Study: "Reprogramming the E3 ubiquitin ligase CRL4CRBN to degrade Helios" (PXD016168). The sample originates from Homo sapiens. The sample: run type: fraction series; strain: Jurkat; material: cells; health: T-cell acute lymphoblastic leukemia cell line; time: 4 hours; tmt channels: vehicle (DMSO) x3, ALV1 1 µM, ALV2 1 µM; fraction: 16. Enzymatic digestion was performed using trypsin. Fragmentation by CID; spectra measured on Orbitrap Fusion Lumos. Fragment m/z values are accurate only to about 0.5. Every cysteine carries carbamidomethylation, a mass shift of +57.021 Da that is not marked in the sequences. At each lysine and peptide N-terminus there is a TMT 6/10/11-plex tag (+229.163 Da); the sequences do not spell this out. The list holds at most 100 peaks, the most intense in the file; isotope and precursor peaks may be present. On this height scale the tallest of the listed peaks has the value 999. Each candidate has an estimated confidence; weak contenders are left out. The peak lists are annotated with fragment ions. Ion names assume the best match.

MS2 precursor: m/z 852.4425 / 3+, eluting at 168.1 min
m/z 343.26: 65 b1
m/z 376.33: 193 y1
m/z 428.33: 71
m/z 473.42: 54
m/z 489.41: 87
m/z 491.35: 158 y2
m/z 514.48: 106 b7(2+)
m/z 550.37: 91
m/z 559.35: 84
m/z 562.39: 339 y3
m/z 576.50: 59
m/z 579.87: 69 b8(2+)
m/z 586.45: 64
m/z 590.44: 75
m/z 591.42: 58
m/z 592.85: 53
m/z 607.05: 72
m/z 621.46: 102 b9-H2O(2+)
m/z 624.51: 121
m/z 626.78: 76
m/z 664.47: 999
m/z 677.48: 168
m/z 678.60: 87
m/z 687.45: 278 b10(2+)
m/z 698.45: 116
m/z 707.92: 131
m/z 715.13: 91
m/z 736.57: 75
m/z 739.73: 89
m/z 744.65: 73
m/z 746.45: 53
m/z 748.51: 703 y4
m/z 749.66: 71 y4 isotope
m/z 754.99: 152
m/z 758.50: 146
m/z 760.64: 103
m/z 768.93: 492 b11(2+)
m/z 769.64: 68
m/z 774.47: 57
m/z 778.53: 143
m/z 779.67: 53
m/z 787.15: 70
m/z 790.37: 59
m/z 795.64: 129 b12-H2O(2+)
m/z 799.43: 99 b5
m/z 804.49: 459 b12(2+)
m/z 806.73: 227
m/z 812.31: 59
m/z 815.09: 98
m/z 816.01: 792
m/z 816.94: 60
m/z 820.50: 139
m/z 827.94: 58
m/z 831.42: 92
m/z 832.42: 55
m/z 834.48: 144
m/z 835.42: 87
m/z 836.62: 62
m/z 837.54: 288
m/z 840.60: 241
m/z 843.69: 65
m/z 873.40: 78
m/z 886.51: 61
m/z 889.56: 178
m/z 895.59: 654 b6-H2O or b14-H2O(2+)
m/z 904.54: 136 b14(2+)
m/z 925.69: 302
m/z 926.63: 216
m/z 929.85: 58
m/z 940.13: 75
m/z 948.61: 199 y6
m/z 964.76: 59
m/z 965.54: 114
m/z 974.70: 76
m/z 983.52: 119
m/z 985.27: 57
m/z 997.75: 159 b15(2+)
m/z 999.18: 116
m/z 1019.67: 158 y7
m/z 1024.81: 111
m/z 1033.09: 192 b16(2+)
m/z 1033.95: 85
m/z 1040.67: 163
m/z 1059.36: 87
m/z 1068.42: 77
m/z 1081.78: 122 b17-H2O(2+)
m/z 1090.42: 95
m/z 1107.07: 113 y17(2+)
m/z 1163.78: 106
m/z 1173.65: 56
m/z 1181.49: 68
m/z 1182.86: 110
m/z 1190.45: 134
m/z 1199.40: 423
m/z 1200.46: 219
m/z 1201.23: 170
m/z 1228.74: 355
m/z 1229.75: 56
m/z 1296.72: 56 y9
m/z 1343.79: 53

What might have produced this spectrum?
1. LFTAHNNMTNYATVWAS[Formyl]K (high, 90%)